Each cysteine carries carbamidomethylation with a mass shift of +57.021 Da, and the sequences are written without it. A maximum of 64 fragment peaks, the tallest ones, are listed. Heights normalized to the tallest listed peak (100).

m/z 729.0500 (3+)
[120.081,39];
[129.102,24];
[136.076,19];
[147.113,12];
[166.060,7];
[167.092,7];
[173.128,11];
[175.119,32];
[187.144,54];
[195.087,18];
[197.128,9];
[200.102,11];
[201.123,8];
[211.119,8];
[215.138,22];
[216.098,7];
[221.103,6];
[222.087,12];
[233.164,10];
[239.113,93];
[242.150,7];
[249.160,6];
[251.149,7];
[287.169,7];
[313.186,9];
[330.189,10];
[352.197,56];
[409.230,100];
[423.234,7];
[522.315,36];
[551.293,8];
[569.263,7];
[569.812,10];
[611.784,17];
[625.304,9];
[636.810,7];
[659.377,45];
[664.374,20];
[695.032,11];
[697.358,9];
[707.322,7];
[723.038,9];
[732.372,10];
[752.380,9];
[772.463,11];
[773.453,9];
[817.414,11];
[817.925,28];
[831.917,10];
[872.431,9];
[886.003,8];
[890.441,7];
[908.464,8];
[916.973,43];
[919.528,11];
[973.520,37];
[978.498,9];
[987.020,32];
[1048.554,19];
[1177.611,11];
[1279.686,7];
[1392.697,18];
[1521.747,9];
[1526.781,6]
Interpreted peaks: [(175.12, "y1"), (409.23, "y3"), (522.32, "y4"), (659.38, "y5"), (330.19, "y5 2+"), (772.46, "y6"), (919.53, "y7"), (1177.61, "y9"), (1392.70, "y11"), (916.97, "y15 2+"), (973.52, "y16 2+"), (695.03, "y17 3+"), (239.11, "b2"), (352.20, "b3"), (423.23, "b4"), (551.29, "b5"), (664.37, "b6"), (831.92, "b14 2+"), (908.46, "y15-NH3 2+"), (221.10, "b2-H2O"), (211.12, "a2"), (723.04, "prec-NH3 3+"), (200.10, "int. AQ"), (216.10, "int. NT"), (242.15, "int. QL"), (251.15, "int. HL"), (313.19, "int. LAQ"), (120.08, "imm. F")]
Peptide matches:
1. THLAQLQNTEEFLHLPHR picked at isotope +1 - 0.90
Modifications: none
Molecular formula: C97H150N30O28
Calculated mass: 2183.1236 Da
Backbone bonds with an ion: 14 of 17
Protein match: Kelch repeat and BTB domain-containing protein 4 (KBTBD4, Q9NVX7)
Position in protein: 188-205
Protein's organism: Homo sapiens
Observed mass: 2184.128 Da (M+1 peak)

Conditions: The sample material stems from Homo sapiens. Sample conditions: run type: fraction series; strain: HEK293; material: cells; fraction: 14. Proteins were digested with trypsin. These are HCD spectra.